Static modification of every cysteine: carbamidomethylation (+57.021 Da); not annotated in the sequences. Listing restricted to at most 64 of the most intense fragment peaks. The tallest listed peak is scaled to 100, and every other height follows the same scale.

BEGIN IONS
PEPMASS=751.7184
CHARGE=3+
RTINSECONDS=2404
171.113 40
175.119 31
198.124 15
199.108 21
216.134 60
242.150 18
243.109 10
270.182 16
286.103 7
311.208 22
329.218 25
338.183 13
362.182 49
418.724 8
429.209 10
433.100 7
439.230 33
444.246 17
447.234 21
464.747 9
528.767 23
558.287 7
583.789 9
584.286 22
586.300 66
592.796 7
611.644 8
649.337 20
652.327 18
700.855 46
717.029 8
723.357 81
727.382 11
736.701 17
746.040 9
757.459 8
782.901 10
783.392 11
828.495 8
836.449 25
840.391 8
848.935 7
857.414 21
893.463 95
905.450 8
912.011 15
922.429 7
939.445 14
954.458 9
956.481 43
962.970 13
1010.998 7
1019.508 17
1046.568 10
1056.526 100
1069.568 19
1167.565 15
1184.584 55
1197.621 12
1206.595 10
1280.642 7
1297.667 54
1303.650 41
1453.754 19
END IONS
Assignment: SKLDNNQGVLQYGLHFTYR [confident]
Modified residues: none
Theoretical neutral mass: 2252.1338 Da
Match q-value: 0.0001
Ions assigned: 171.113 is int. GL | 175.119 is y(1) | 198.124 is b(2)-H2O | 199.108 is b(2)-NH3 | 216.134 is b(2) | 242.150 is int. LQ | 243.109 is int. NQ | 270.182 is int. GVL | 311.208 is b(3)-H2O | 329.218 is b(3) | 338.183 is y(2) | 362.182 is y(5)++ | 418.724 is y(6)++ | 429.209 is b(8)++ | 439.230 is y(3) | 444.246 is b(4) | 447.234 is y(7)++ | 528.767 is y(8)++ | 558.287 is b(5) | 583.789 is y(9)-H2O++ | 584.286 is y(9)-NH3++ | 586.300 is y(4) | 592.796 is y(9)++ | 649.337 is y(10)++ | 723.357 is y(5) | 727.382 is y(12)++ | 746.040 is precursor-NH3+++ | 782.901 is y(13)-NH3++ | 836.449 is y(6) | 840.391 is b(8)-NH3 | 857.414 is b(8) | 893.463 is y(7) | 905.450 is y(15)++ | 939.445 is b(9)-NH3 | 954.458 is y(16)-NH3++ | 956.481 is b(9) | 962.970 is y(16)++ | 1010.998 is y(17)-NH3++ | 1019.508 is y(17)++ | 1056.526 is y(8) | 1069.568 is b(10) | 1167.565 is y(9)-NH3 | 1184.584 is y(9) | 1197.621 is b(11) | 1280.642 is y(10)-NH3 | 1297.667 is y(10) | 1453.754 is y(12)

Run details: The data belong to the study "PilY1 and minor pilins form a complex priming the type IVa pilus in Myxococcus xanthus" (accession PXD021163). Derived from Myxococcus xanthus DK 1622. Recorded for this sample: strain: DK1622 derivative. Digestion: trypsin. Spectra from Q Exactive.